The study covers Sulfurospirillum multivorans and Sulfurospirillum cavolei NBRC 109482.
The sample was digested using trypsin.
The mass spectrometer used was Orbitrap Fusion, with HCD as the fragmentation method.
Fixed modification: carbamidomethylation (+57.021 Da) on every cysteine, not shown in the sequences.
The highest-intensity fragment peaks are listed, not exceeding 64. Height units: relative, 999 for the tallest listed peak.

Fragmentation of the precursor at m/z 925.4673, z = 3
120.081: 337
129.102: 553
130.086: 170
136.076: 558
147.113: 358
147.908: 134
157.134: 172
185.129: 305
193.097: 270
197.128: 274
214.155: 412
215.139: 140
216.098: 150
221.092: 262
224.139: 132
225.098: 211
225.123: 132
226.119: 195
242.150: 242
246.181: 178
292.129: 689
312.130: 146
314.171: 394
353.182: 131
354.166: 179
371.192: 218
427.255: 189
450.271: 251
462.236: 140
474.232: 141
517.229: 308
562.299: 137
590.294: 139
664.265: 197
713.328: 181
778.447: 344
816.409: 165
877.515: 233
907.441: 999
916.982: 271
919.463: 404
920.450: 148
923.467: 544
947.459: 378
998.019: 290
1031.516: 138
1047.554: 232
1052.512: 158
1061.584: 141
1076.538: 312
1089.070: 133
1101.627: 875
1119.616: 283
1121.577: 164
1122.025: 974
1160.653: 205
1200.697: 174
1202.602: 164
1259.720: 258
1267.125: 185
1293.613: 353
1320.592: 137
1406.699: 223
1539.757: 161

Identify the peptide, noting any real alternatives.
QLEYM(ox)VNNQYDKLNQVNTLGFVK
Conf.: near certain, 99%

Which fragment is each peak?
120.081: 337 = Imm-F
129.102: 553 = y1-H2O
130.086: 170 = y1-NH3
136.076: 558 = Imm-Y
147.113: 358 = y1
147.908: 134 = ?
157.134: 172 = ?
185.129: 305 = ?
193.097: 270 = ?
197.128: 274 = y3^2
214.155: 412 = a2
215.139: 140 = int TL
216.098: 150 = int NT
221.092: 262 = ?
224.139: 132 = b2-H2O
225.098: 211 = ?
225.123: 132 = b2-NH3
226.119: 195 = ?
242.150: 242 = b2
246.181: 178 = y2
292.129: 689 = int QY
312.130: 146 = ?
314.171: 394 = ?
353.182: 131 = b3-H2O
354.166: 179 = b3-NH3
371.192: 218 = b3
427.255: 189 = ?
450.271: 251 = y4
462.236: 140 = ?
474.232: 141 = ?
517.229: 308 = b4-NH3
562.299: 137 = ?
590.294: 139 = ?
664.265: 197 = b5-NH3
713.328: 181 = ?
778.447: 344 = y7
816.409: 165 = ?
877.515: 233 = y8
907.441: 999 = ?
916.982: 271 = ?
919.463: 404 = precursor-H2O^3
920.450: 148 = ?
923.467: 544 = ?
947.459: 378 = ?
998.019: 290 = y17^2
1031.516: 138 = ?
1047.554: 232 = y18^2
1052.512: 158 = ?
1061.584: 141 = ?
1076.538: 312 = ?
1089.070: 133 = ?
1101.627: 875 = ?
1119.616: 283 = y10
1121.577: 164 = ?
1122.025: 974 = ?
1160.653: 205 = ?
1200.697: 174 = ?
1202.602: 164 = y20^2
1259.720: 258 = ?
1267.125: 185 = y21^2
1293.613: 353 = ?
1320.592: 137 = ?
1406.699: 223 = ?
1539.757: 161 = ?

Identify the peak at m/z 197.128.
The peak at m/z 197.128 is the ion y3^2, which here means the last 3 residues (FVK), charge 2+.

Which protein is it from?
Membrane protein (SMUL_0227, A0AA86AJQ4, Sulfurospirillum multivorans), residues 26 to 48.

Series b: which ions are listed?
b2 and b3.

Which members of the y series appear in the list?
y1, y2, y3, y4, y7, y8, y10, y17, y18, y20 and y21.